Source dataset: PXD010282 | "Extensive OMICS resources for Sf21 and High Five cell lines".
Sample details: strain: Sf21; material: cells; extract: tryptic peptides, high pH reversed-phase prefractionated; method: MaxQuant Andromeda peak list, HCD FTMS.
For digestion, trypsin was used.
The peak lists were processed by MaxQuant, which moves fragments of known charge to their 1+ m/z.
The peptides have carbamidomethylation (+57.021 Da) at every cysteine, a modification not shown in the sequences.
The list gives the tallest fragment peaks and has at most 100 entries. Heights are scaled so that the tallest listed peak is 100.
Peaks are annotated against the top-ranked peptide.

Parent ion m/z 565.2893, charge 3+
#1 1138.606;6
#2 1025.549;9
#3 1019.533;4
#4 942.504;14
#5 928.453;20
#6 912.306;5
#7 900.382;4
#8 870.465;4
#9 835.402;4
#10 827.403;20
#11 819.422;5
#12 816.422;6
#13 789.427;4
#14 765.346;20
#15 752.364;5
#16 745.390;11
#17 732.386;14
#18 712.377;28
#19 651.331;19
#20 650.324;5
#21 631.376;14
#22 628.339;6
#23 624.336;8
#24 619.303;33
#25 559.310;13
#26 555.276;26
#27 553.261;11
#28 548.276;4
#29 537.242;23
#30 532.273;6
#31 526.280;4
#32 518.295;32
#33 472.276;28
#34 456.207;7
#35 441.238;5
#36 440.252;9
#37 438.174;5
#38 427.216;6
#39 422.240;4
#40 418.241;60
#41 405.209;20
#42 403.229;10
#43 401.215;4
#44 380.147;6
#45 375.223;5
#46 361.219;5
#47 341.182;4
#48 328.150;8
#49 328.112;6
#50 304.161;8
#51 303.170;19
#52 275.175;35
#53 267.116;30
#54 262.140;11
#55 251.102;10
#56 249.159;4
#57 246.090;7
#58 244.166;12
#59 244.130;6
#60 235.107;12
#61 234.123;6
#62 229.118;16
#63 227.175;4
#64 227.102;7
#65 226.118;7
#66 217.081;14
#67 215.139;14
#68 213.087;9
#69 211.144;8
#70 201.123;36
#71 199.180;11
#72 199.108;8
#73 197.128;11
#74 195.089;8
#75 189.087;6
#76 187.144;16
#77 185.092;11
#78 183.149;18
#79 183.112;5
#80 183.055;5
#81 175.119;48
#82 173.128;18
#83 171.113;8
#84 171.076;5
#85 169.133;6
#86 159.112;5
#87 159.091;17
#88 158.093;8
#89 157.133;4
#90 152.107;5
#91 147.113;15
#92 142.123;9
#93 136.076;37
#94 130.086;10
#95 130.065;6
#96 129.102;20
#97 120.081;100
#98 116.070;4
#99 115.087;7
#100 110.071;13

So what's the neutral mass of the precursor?
The m/z less the proton mass (1.00728), all multiplied by 3, is 1692.846 Da.

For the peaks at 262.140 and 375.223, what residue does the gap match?
Gap of 113.083 observed, consistent with residue mass 113.084 for leucine or isoleucine (L/I).

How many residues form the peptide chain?
It contains 16 residues.

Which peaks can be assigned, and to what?
y1 147.113
y2 262.140
y3 375.223
y4 472.276
y5 559.310
y6 745.390
y7 816.422
b2 195.089
b5 438.174
b6 537.242
b7 650.324
b8 765.346
y1-H2O 129.102
y1-NH3 130.086
y2-H2O 244.130
immonium H 110.071
immonium W 159.091

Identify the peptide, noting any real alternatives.
GHAGDVLDLAWSPLDK
Reliability: 0.99